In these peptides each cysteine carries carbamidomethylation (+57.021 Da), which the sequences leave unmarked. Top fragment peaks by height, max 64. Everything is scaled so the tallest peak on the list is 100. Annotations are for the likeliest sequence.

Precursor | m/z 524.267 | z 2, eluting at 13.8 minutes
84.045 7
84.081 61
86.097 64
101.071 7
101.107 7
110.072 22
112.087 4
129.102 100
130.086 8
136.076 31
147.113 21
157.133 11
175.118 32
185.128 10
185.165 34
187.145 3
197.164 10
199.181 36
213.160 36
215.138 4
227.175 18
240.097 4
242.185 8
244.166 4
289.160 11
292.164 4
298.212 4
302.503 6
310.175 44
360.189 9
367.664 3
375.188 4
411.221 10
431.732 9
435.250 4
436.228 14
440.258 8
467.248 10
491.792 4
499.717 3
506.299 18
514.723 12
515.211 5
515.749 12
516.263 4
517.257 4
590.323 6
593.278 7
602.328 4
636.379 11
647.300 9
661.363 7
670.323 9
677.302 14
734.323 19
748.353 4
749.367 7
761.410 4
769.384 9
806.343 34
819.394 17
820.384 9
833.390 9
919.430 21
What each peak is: 175.118 y1 +R | 289.160 y2 +N | 677.302 y5 +MQE | 806.343 y6 +E | 919.430 y7 +L | 242.185 b2 +KL | 101.107 a1 | 515.749 p-NH3²⁺ | 84.045 imm(E-H2O) | 84.081 imm(K-NH3) | 86.097 imm(L/I) | 101.071 imm(Q) | 112.087 imm(R-NH3)
Rank 1: KLEMQENR (confidence 99%)
PTMs: none
Theoretical neutral mass: 1046.5179 Da
Backbone bonds with an ion: 5 of 7
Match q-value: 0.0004
Measured neutral mass: 1046.519 Da
Residues the ladder does not order: M4-E6

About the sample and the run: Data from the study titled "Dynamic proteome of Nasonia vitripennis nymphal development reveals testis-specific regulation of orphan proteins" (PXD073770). Source organism: Nasonia vitripennis. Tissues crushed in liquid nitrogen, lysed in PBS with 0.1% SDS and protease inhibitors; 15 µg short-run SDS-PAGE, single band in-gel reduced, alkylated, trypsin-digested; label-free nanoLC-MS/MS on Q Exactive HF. The digest was prepared with trypsin. Tandem mass spectra were obtained on Q Exactive HF.